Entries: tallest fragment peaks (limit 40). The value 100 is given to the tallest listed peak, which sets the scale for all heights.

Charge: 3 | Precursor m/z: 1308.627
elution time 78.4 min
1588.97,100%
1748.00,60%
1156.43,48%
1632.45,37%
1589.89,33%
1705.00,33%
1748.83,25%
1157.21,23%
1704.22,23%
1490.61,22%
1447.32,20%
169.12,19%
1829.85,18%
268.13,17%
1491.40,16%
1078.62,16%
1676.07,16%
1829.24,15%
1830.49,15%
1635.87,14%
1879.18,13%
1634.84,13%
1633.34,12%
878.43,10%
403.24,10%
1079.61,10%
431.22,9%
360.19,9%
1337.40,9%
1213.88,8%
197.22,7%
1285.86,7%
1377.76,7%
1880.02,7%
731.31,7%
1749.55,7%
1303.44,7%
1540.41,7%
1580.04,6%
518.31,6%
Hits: {"APVYSGSSPVSGYFVDFREEDAGEWITVNQTTTASR": 0.90}
Formula: C173H255N45O60; Calculated monoisotopic mass: 3922.8286 Da; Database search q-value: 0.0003; Protein's organism: Homo sapiens; Measured neutral mass: 3922.859 Da
Annotation: {"b2": 169.12, "b3 or y5++": 268.13, "a4": 403.24, "b4": 431.22, "b8-H2O": 731.31, "y8": 878.43, "y10": 1078.62, "y10 isotope": 1079.61, "y20++": 1156.43, "y12": 1377.76, "y26++": 1490.61, "y28-NH3++": 1580.04, "y15": 1634.84, "y15 isotope": 1635.87, "y31++": 1704.22, "y33++": 1829.24}

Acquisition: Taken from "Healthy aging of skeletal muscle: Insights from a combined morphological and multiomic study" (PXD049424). The biological material was derived from Homo sapiens. The sample: material: skeletal muscle biopsy; clinical group: healthy (no neuromuscular disorder); extract: whole tissue protein lysate, tryptic digest. Protein cleavage by trypsin. Spectra from Orbitrap Fusion Lumos, fragmentation method HCD. The fragment scans are low resolution (about ±0.5 m/z).